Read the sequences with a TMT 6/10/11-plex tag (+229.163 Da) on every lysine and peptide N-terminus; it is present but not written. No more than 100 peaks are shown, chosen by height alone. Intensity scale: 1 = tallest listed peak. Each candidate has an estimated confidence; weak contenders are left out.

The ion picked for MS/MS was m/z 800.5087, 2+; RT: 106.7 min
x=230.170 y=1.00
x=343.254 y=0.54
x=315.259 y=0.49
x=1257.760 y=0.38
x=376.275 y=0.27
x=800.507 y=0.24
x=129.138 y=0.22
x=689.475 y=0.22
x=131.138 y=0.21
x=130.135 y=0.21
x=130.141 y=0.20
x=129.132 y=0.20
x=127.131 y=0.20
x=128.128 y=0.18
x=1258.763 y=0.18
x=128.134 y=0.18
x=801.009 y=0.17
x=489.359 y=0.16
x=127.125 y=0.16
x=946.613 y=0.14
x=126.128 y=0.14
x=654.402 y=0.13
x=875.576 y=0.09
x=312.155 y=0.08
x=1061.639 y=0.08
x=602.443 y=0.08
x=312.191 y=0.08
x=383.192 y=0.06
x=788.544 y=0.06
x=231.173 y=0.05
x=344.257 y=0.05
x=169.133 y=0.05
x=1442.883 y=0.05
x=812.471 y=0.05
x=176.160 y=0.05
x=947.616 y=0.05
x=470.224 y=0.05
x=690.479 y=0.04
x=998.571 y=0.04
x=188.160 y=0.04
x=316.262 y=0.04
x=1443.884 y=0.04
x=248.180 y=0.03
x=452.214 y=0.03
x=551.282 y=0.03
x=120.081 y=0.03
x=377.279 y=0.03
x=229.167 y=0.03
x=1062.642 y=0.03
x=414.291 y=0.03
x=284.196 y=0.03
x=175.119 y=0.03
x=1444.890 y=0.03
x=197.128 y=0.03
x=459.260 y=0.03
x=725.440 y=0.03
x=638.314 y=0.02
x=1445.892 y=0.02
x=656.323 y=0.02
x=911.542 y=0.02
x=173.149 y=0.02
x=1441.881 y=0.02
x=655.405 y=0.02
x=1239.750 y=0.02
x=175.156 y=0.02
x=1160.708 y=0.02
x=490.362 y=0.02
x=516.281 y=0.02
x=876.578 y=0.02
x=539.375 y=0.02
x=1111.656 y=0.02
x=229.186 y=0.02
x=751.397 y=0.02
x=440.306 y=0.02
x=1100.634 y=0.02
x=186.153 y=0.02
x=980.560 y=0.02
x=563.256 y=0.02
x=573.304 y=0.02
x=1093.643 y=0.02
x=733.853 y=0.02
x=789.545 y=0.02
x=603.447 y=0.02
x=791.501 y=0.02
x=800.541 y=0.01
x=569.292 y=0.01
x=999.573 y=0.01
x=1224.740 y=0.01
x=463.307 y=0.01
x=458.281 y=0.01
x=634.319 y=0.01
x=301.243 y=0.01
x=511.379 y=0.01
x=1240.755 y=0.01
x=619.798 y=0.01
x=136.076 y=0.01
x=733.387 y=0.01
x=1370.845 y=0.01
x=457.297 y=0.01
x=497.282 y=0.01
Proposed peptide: IPVDASVSLLK 99%
Mods: only the fixed ones
Chemical formula: C68[13C]8H132N14[15N]2O20
Error: +1.0 ppm
Matched intensity: 88%
Cleavages seen: 10 of 10
From protein: Integrator complex subunit 11 (IntS11, Q9VAH9)
Residues: 452-462
Neutral mass: 1599.003 Da
Order not fixed by the main ion series: none
Assignments: 230.17 (cleaved tag), 343.25 (b1), 315.26 (a1), 1257.76 (y10), 376.28 (y1), 800.51 (parent^2), 129.14 (tag reporter), 689.48 (y4), 131.14 (tag reporter), 130.14 (tag reporter), 130.14 (tag reporter), 129.13 (tag reporter), 127.13 (tag reporter), 128.13 (tag reporter), 1258.76 (y10 13C), 128.13 (tag reporter), 801.01 (parent^2 13C), 489.36 (y2), 127.13 (tag reporter), 946.61 (y7), 126.13 (tag reporter), 654.40 (b4), 875.58 (y6), 312.16 (int. PVD), 1061.64 (y8), 602.44 (y3), 383.19 (int. PVDA), 788.54 (y5), 231.17 (cleaved tag 13C), 344.26 (b1 13C), 169.13 (int. PV-CO), 812.47 (b6), 947.62 (y7 13C), 470.22 (int. PVDAS), 690.48 (y4 13C), 998.57 (b8), 316.26 (a1 13C), 377.28 (y1 13C), 1062.64 (y8 13C), 197.13 (int. PV), 725.44 (b5), 911.54 (b7), 655.41 (b4 13C), 1239.75 (y10-H2O), 1160.71 (y9), 490.36 (y2 13C), 876.58 (y6 13C), 539.38 (b3), 1111.66 (b9), 440.31 (b2), 980.56 (b8-H2O), 1093.64 (b9-H2O), 789.55 (y5 13C), 603.45 (y3 13C), 791.50 (parent-H2O^2), 569.29 (int. PVDASV), 999.57 (b8 13C), 1224.74 (b10), 511.38 (a3), 1240.76 (y10-H2O 13C)

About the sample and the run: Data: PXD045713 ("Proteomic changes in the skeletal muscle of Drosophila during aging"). organism=Drosophila melanogaster. The study asks how the skeletal muscle proteome of Drosophila changes with age, as part of work on the ubiquitin-conjugating enzyme UBE2D/eff in proteostasis. Thoraces from young (1-week) and old (8-week) male w1118 flies (5 biological replicates each) were TMT-labelled, pooled and fractionated, so every run holds all samples. Conditions of this sample: run type: fraction series; strain: w1118; material: thorax (skeletal muscle), male; mixed conditions: age 1 week and 8 weeks; fraction: 6. Digestion: trypsin. Instrument used: Orbitrap Fusion. Fragmentation used: HCD.